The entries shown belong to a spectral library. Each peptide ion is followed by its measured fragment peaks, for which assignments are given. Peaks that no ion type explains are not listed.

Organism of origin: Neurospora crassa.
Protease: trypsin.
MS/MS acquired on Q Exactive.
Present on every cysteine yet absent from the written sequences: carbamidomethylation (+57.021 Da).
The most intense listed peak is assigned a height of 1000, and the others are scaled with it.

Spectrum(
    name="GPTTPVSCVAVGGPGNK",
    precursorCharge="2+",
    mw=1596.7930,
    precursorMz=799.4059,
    peaks=[(127.087,637,"a_2+"),(129.103,642,"y_1-H2O+"),(130.086,213,"y_1-NH3+"),(147.113,228,"y_1+"),(155.082,593,"b_2+"),(157.097,66,"int. VG"),(169.134,364,"int. PV-CO"),(181.098,209,"int. PT-H2O"),(197.129,192,"int. PV"),(199.108,64,"int. PT"),(228.133,120,"a_3+"),(238.119,459,"b_3-H2O+"),(244.131,67,"y_2-NH3+"),(256.129,323,"b_3+"),(261.156,422,"y_2+"),(269.124,122,"int. PGN"),(284.160,184,"int. PVS"),(285.156,74,"int. AVGG"),(311.171,188,"int. VGGP"),(339.168,579,"b_4-H2O+"),(357.176,141,"b_4+"),(415.230,406,"y_4+"),(418.176,136,"int. SCVA"),(472.253,307,"y_5+"),(512.250,72,"y_6-NH3+"),(529.273,1000,"y_6+"),(543.260,68,"int. PVSCV"),(614.298,155,"int. PVSCVA"),(628.341,361,"y_7+"),(699.377,376,"y_8+"),(1045.511,597,"y_11+"),(1241.632,674,"y_13+")]
)
Reliability: 0.99

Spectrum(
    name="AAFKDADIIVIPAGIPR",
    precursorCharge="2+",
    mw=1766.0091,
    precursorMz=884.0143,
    peaks=[(115.087,119,"a_2+"),(120.081,895,"imm. F"),(141.103,150,"int. PA-CO"),(169.098,196,"int. PA"),(171.113,72,"int. GI"),(175.119,189,"y_1+"),(183.150,106,"int. IP-CO"),(211.144,89,"int. IP"),(226.119,146,"int. PAG"),(244.130,86,"int. KD"),(255.146,203,"y_2-NH3+"),(272.173,233,"y_2+"),(276.171,397,"int. FK"),(302.099,78,"int. DAD"),(339.204,119,"int. IPAG"),(391.197,72,"int. FKD"),(415.183,90,"int. DADI"),(430.195,107,"int. KDAD"),(462.234,90,"int. AFKD"),(515.266,119,"b_5-H2O+"),(533.273,210,"b_5+"),(604.312,150,"b_6+"),(610.368,1000,"y_6+"),(719.340,126,"b_7+"),(723.454,389,"y_7+"),(822.521,678,"y_8+"),(832.423,140,"b_8+"),(935.606,791,"y_9+"),(1048.690,468,"y_10+"),(1163.720,344,"y_11+"),(1234.763,284,"y_12+"),(1349.777,452,"y_13+")]
)
Reliability: 0.99